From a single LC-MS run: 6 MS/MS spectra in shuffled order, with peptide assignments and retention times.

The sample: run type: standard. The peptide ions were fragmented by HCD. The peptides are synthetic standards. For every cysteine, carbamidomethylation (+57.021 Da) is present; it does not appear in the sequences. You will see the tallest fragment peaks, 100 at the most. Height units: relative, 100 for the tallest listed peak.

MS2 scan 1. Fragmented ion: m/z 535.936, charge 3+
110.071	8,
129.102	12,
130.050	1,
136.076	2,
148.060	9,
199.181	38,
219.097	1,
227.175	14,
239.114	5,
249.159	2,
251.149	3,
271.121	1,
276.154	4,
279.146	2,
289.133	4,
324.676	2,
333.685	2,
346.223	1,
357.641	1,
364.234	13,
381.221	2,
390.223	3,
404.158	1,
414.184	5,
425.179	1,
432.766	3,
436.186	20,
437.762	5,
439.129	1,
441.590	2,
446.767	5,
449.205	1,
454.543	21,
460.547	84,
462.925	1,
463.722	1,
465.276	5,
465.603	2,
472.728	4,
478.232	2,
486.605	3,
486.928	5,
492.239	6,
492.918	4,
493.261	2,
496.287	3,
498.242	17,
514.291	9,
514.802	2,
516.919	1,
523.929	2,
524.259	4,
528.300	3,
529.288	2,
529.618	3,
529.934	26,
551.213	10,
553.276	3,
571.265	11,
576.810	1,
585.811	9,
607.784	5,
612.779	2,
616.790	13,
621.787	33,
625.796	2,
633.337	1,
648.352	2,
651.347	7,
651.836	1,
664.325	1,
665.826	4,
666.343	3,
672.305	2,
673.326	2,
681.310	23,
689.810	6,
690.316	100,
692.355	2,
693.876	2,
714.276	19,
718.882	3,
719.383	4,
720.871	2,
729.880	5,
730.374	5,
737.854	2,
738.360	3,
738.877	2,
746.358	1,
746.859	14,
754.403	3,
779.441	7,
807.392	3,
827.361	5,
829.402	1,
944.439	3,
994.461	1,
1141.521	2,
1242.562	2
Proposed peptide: IIHTGEKLYDCKE
Assignment confidence: 99%
Not ruled out: none found
Labelled peaks: 110.071: imm. H; 130.050: y_1-H2O; 136.076: imm. Y; 148.060: y_1; 199.181: a_2; 227.175: b_2; 239.114: HT internal; 251.149: IH internal; 276.154: y_2; 289.133: CK internal; 346.223: b_3-H2O; 357.641: y_5(2+); 364.234: b_3; 381.221: b_7-H2O(2+); 390.223: b_7(2+); 404.158: DCK internal; 414.184: y_6(2+); 425.179: HTGE internal; 436.186: y_3; 437.762: b_8-H2O(2+); 439.129: YDC internal; 446.767: b_8(2+); 460.547: y_11(3+); 478.232: y_7(2+); 498.242: y_12(3+); 528.300: b_9(2+); 529.934: prec-H2O(3+); 551.213: y_4; 571.265: y_9(2+); 576.810: b_10-H2O(2+); 585.811: b_10(2+); 612.779: y_10-H2O(2+); 621.787: y_10(2+); 633.337: b_6-H2O; 651.347: b_6; 665.826: b_11(2+); 681.310: y_11-H2O(2+); 690.316: y_11(2+); 714.276: y_5; 720.871: b_12-H2O(2+); 729.880: b_12(2+); 737.854: y_12-H2O(2+); 738.360: y_12-H2O(2+)+i; 746.859: y_12(2+); 779.441: b_7; 827.361: y_6; 1141.521: y_9; 1242.562: y_10
RT (min): 20.7

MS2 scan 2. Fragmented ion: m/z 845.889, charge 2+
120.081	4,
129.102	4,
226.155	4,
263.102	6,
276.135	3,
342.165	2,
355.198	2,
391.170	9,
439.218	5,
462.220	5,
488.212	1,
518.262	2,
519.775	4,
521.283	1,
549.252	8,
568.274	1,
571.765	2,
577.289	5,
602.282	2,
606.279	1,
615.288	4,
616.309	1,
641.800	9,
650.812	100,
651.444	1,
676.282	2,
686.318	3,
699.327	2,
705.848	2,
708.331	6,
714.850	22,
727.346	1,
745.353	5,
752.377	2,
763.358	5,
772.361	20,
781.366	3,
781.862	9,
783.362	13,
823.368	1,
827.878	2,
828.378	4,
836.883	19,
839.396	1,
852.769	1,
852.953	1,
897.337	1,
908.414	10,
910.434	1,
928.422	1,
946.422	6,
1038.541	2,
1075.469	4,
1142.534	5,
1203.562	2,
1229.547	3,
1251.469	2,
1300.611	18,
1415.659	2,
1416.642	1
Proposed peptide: GAFDPKEYPHSAKDE
Assignment confidence: 99%
Not ruled out: none found
Labelled peaks: 120.081: imm. F; 226.155: PK internal; 263.102: FD internal; 276.135: b_3; 355.198: PKE internal; 462.220: y_4; 488.212: b_5; 518.262: PKEY internal; 521.283: PHSAK internal; 549.252: y_5; 571.765: b_10(2+); 602.282: y_10(2+); 606.279: b_11-H2O(2+); 615.288: b_11(2+); 616.309: b_6; 641.800: b_12-H2O(2+); 650.812: b_12(2+); 686.318: y_6; 699.327: y_12-H2O(2+); 705.848: b_13-H2O(2+); 708.331: y_12(2+); 714.850: b_13(2+); 727.346: b_7-H2O; 745.353: b_7; 752.377: PKEYPH internal; 763.358: b_14-H2O(2+); 772.361: b_14(2+); 781.862: y_13(2+); 783.362: y_7; 836.883: prec-H2O(2+); 908.414: b_8; 928.422: y_8-H2O; 946.422: y_8; 1075.469: y_9; 1142.534: b_10; 1203.562: y_10; 1229.547: b_11; 1300.611: b_12; 1415.659: y_12
RT (min): 21.4

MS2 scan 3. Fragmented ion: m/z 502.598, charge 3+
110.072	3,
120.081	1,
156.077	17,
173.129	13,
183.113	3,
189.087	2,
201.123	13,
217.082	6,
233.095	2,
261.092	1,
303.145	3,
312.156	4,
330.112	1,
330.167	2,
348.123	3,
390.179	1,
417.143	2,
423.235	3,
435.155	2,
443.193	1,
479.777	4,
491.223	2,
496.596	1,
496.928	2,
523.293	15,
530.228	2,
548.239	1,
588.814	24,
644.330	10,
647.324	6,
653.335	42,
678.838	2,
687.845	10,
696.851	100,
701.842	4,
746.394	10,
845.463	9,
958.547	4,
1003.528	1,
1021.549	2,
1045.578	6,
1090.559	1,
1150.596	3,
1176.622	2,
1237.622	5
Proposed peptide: ISEMSLVVRTSFH
Assignment confidence: 99%
Not ruled out: none found
Labelled peaks: 110.072: imm. H; 120.081: imm. F; 156.077: y_1; 173.129: a_2; 183.113: b_2-H2O; 189.087: TS internal; 201.123: b_2; 217.082: SE internal; 233.095: EM-CO internal; 261.092: EM internal; 303.145: y_2; 312.156: b_3-H2O; 330.112: SEM-H2O internal; 330.167: b_3; 348.123: SEM internal; 390.179: y_3; 423.235: y_7(2+); 435.155: SEMS internal; 443.193: b_4-H2O; 479.777: y_8(2+); 491.223: y_4; 496.596: prec-H2O(3+); 496.928: prec-H2O(3+)+i; 523.293: y_9(2+); 530.228: b_5-H2O; 548.239: b_5; 588.814: y_10(2+); 644.330: y_11-H2O(2+); 647.324: y_5; 653.335: y_11(2+); 687.845: y_12-H2O(2+); 696.851: y_12(2+); 746.394: y_6; 845.463: y_7; 958.547: y_8; 1045.578: y_9; 1176.622: y_10
RT (min): 38.6

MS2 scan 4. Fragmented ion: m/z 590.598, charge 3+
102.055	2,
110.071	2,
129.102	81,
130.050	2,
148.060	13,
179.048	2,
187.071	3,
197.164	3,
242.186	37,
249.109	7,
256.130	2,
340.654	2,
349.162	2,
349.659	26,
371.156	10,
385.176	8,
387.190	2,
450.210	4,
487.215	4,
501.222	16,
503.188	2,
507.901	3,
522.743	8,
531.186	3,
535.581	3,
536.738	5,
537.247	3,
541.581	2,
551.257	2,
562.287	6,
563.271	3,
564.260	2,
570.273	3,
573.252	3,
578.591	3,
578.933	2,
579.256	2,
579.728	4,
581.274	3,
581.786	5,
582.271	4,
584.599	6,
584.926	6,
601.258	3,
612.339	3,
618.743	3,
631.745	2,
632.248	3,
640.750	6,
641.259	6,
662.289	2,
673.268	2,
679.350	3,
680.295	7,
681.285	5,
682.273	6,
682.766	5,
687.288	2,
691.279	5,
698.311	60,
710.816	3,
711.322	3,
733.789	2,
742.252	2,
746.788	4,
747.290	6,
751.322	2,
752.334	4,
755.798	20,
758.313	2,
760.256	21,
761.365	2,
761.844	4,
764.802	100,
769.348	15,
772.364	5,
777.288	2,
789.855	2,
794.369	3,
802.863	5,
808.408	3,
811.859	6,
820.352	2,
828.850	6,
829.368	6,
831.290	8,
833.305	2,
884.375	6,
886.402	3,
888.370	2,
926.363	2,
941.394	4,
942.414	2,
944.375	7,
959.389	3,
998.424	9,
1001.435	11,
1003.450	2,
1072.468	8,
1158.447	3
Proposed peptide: LKPGTDCGGDAPNHTTE
Assignment confidence: 99%
Not ruled out: none found
Labelled peaks: 102.055: imm. E; 110.071: imm. H; 130.050: y_1-H2O; 148.060: y_1; 187.071: DA internal; 242.186: b_2; 249.109: y_2; 256.130: PGT internal; 340.654: y_6-H2O(2+); 349.162: PNH internal; 349.659: y_6(2+); 371.156: PGTD internal; 385.176: y_7(2+); 450.210: PNHT internal; 487.215: y_4; 501.222: b_10(2+); 531.186: PGTDC internal; 536.738: b_11(2+); 551.257: PNHTT internal; 579.728: y_11(2+); 584.599: prec-H2O(3+); 584.926: prec-NH3(3+); 601.258: y_5; 612.339: b_6; 680.295: y_6-H2O; 681.285: y_6-NH3; 698.311: y_6; 710.816: b_14(2+); 711.322: b_14(2+)+i; 755.798: y_15-H2O(2+); 764.802: y_15(2+); 769.348: y_7; 772.364: b_7; 802.863: b_16-H2O(2+); 811.859: b_16(2+); 828.850: y_16(2+); 884.375: y_8; 886.402: b_9; 941.394: y_9; 998.424: y_10; 1001.435: b_10; 1072.468: b_11; 1158.447: y_11
RT (min): 14.8

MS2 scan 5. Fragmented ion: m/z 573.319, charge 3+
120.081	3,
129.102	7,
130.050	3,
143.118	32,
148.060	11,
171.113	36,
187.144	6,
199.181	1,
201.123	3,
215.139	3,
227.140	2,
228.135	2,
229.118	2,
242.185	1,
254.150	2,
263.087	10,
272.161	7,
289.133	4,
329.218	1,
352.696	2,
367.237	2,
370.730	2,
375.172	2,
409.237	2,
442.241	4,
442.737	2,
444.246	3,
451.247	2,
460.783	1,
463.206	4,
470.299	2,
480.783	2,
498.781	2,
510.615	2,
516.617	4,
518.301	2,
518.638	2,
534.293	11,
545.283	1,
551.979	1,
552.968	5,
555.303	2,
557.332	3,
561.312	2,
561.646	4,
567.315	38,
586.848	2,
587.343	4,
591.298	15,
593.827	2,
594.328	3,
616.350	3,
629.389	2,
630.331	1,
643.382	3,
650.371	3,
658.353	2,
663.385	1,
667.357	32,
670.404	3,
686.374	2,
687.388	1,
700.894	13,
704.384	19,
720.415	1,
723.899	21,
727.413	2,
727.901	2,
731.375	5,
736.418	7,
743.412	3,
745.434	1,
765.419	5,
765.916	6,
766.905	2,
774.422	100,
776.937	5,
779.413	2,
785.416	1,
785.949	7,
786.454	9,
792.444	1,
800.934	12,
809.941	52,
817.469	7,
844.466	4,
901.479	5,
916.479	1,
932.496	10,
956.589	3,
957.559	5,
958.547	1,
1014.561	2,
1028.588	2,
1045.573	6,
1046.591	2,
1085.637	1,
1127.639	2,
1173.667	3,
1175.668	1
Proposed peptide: VATLCKLDILKSLDE
Assignment confidence: 99%
Not ruled out: none found
Labelled peaks: 130.050: y_1-H2O; 143.118: a_2; 148.060: y_1; 171.113: b_2; 187.144: TL-CO internal; 201.123: SL internal; 215.139: TL internal; 229.118: LD internal; 242.185: KL internal; 254.150: b_3-H2O; 263.087: y_2; 272.161: b_3; 289.133: CK internal; 329.218: LKS internal; 352.696: y_6(2+); 367.237: b_4-H2O; 375.172: TLC internal; 409.237: y_7(2+); 442.241: b_8-H2O(2+); 442.737: b_8-NH3(2+); 444.246: KSLD internal; 451.247: b_8(2+); 463.206: y_4; 470.299: KLDI internal; 498.781: b_9-H2O(2+); 516.617: y_13(3+); 567.315: prec-H2O(3+); 587.343: y_10(2+); 591.298: y_5; 658.353: y_11-H2O(2+); 663.385: b_12-NH3(2+); 667.357: y_11(2+); 686.374: y_6-H2O; 704.384: y_6; 723.899: y_12(2+); 765.419: y_13-H2O(2+); 765.916: y_13-NH3(2+); 774.422: y_13(2+); 776.937: b_14-H2O(2+); 785.949: b_14(2+); 786.454: b_7; 800.934: y_14-H2O(2+); 809.941: y_14(2+); 817.469: y_7; 901.479: b_8; 932.496: y_8; 1014.561: b_9; 1045.573: y_9; 1173.667: y_10
RT (min): 45.4

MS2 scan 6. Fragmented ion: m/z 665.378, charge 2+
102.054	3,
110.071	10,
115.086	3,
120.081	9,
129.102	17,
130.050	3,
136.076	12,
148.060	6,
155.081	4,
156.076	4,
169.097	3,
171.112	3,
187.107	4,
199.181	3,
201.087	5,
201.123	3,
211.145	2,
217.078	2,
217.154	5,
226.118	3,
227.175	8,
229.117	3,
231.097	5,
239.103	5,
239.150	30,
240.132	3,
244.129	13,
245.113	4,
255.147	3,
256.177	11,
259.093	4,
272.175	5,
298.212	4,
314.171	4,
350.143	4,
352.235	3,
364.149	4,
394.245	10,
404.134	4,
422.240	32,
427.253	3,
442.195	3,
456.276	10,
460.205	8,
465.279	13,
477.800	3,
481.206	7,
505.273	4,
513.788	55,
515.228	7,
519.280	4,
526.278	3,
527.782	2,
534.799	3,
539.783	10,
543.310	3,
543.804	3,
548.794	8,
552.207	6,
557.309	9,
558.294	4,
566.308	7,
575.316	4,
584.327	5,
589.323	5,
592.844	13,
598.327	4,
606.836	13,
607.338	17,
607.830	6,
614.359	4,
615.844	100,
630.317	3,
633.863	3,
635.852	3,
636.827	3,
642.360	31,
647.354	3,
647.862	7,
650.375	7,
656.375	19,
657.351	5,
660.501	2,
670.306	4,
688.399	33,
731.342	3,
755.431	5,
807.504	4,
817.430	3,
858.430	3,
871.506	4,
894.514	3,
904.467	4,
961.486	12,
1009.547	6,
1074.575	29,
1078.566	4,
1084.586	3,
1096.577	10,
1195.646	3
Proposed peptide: VRLGSEIRDSVV
Assignment confidence: 99%
Not ruled out: none found
Labelled peaks: 102.054: imm. E; 169.097: SV-H2O internal; 171.112: LG internal; 187.107: SV internal; 217.154: y_2; 239.150: b_2-NH3; 256.177: b_2; 352.235: b_3-NH3; 456.276: b_8(2+); 505.273: b_9-NH3(2+); 513.788: b_9(2+); 548.794: b_10-NH3(2+); 557.309: b_10(2+); 558.294: y_5-NH3; 575.316: y_5; 598.327: b_11-NH3(2+); 606.836: b_11(2+); 607.338: y_11-NH3(2+); 614.359: a_6; 615.844: y_11(2+); 642.360: b_6; 656.375: prec-H2O(2+); 688.399: y_6; 755.431: b_7; 817.430: y_7; 894.514: b_8-NH3; 904.467: y_8; 961.486: y_9; 1009.547: b_9-NH3; 1074.575: y_10; 1096.577: b_10-NH3; 1195.646: b_11-NH3
RT (min): 31.1